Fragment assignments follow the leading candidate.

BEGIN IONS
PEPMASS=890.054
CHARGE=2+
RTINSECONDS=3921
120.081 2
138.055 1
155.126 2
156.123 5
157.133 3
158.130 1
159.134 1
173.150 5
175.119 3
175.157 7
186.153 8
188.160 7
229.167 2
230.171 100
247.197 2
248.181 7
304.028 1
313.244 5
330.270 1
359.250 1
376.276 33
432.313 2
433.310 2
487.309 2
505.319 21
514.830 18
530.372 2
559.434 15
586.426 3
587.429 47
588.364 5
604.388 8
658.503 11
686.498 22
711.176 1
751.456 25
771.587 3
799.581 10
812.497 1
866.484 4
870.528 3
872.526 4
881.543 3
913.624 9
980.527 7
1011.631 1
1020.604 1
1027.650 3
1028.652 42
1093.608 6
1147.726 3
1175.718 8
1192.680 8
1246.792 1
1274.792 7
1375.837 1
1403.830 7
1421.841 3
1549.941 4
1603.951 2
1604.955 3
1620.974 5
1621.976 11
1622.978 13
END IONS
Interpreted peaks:
y1 +K(+229.16) 376.276
y2 +E 505.319
y3 +V 604.388
y4 +F 751.456
y5 +D 866.484
y6 +N 980.527
y7 +I 1093.608
y8 +V 1192.680
b1 +(+229.16)-K(+229.16) 587.429
b2 +V 686.498
b3 +I 799.581
b4 +N 913.624
b5 +D 1028.652
b5^2 514.830
b6 +F 1175.718
b6^2 588.364
b7 +V 1274.792
b8 +E 1403.830
y1-NH3 359.250
y2-H2O 487.309
b5-NH3 1011.631
a1 559.434
a2 658.503
a3 771.587
a6 1147.726
a7 1246.792
a8 1375.837
precursor-NH3^2 881.543
imm F 120.081
tag ion 230.171
ID: (+229.16)-K(+229.16)VINDFVEK(+229.16)
Confidence: 0.99
PTMs: a TMT 6/10/11-plex tag on the N-terminus, a TMT 6/10/11-plex tag on K1 and a TMT 6/10/11-plex tag on K9
Molecular formula: C74[13C]12H142N15[15N]3O21
Monoisotopic mass: 1778.0911 Da

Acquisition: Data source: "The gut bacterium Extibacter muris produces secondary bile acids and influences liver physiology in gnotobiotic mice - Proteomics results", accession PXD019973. Sample organism: Mus musculus. Sample details: material: liver. Proteolysis: trypsin. Spectrometer: Q Exactive HF.